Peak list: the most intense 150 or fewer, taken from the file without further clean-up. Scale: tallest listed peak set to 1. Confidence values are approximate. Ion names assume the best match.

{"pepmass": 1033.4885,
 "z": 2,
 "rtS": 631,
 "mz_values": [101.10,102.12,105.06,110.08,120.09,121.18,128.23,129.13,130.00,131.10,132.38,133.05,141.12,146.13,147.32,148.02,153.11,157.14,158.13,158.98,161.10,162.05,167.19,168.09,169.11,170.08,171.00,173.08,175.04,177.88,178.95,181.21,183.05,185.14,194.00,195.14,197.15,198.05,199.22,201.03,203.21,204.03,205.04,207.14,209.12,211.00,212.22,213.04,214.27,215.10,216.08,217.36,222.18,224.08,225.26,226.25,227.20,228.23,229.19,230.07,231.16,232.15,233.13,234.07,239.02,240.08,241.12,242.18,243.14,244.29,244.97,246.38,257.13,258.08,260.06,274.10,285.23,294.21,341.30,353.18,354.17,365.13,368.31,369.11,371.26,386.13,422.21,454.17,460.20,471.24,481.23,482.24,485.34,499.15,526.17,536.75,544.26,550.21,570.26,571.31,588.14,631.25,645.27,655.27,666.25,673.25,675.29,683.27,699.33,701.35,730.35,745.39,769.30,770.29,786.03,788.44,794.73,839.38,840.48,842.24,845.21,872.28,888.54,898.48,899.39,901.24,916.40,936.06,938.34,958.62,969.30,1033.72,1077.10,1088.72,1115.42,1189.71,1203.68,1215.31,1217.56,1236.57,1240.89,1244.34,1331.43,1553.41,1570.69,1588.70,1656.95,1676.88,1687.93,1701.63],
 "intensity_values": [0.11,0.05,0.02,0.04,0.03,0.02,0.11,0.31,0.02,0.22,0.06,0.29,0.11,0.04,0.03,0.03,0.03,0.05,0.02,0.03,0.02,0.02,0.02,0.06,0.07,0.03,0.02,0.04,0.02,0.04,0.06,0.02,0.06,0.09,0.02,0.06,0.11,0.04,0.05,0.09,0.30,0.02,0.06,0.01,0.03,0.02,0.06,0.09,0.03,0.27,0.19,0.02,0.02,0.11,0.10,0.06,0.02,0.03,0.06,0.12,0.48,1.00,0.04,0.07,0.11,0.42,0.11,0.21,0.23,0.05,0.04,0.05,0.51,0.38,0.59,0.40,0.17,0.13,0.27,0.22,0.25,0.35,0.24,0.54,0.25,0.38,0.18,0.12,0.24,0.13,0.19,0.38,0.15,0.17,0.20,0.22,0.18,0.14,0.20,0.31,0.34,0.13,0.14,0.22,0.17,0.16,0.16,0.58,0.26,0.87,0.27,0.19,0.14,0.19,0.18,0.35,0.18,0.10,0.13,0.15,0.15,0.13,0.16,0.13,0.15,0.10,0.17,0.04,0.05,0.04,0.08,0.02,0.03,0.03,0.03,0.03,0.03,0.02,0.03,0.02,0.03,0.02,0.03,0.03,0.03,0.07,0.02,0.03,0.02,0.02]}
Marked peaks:
- 205.04: y2 +VS
- 365.13: y3 +C[Carbamidomethyl]
- 231.16: b2 +TE
- 460.20: b4 +DN
- 588.14: b5 +K
- 701.35: b6 +L
- 788.44: b7 +S
- 916.40: b8 +Q
- 1203.68: b11 +SSI
- 958.62: y8-H2O
- 213.04: b2-H2O
- 570.26: b5-H2O
- 571.31: b5-NH3
- 683.27: b6-H2O
- 770.29: b7-H2O
- 898.48: b8-H2O
- 899.39: b8-NH3
- 1570.69: b14-H2O
- 203.21: a2
- 673.25: a6
- 888.54: a8
Possible sequences:
* TEDNKLSQSSIQQELC[Carbamidomethyl]VS | 99%
Molecular formula: C83H140N24O35S | Calculated monoisotopic mass: 2064.9634 Da | Explained intensity: 25% | Bonds covered: 9 of 17 | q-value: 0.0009

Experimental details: Protein cleavage by trypsin. Acquired on Orbitrap Fusion Lumos. Fragments were measured at unit resolution, so match them within 0.5 m/z.